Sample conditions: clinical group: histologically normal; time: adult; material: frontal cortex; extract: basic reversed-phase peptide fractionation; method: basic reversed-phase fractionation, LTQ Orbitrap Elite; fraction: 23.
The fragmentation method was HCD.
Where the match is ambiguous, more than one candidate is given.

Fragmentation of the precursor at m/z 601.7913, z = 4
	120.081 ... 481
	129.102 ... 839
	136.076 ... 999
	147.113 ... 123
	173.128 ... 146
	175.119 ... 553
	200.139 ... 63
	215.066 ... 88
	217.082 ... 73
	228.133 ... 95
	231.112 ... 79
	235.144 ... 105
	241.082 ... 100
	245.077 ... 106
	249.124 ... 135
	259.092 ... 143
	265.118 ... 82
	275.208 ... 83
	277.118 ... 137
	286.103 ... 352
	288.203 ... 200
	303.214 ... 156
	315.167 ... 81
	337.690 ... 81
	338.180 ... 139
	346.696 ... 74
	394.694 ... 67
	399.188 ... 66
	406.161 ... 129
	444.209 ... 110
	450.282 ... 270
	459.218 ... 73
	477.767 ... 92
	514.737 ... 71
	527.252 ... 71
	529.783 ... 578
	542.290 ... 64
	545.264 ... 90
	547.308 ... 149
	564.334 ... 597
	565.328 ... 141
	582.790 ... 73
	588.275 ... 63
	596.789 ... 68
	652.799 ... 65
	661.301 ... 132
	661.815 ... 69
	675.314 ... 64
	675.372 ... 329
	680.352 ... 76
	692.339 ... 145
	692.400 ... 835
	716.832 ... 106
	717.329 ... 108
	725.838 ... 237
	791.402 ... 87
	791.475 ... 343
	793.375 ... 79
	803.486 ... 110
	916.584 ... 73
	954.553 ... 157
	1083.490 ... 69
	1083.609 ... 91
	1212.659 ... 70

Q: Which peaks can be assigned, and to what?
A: 175.119 is y1, 303.214 is y2, 450.282 is y3, 564.334 is y4, 346.696 is y5(2+), 477.767 is y7(2+), 542.290 is y8(2+), 200.139 is b2, 315.167 is b3, 444.209 is b4, 545.264 is b5, 394.694 is b7(2+), 459.218 is b8(2+), 596.789 is b10(2+), 661.301 is b11(2+), 547.308 is y4-NH3, 338.180 is y5-NH3(2+), 527.252 is b5-H2O, 514.737 is b9-NH3(2+), 588.275 is b10-NH3(2+), 406.161 is int FEE, 120.081 is imm. F, 136.076 is imm. Y

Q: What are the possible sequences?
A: KADETKDEQFEEYVQNFKR
Confidence in the match: 0.99

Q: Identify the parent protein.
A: Amphiphysin (AMPH, P49418), residues 30 to 48.

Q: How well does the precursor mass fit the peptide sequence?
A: Using the theoretical m/z of 601.7908, one obtains an error of +0.8 ppm.